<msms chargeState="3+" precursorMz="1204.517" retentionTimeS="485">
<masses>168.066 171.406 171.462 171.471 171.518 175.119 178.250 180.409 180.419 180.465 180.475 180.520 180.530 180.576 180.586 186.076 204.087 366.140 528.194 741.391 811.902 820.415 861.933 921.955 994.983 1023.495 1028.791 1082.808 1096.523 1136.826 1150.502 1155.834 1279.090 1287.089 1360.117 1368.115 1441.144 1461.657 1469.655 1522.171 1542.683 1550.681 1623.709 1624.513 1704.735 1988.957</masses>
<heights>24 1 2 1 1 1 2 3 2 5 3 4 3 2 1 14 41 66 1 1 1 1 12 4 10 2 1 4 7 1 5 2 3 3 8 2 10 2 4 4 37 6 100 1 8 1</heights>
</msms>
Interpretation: no confident match
Neutral mass: 3610.529 Da

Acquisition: Source species: Homo sapiens. Sample details: material: blood plasma IgG; clinical group: healthy control. The protease here was trypsin. Spectra from Orbitrap Fusion Lumos, fragmentation method HCD.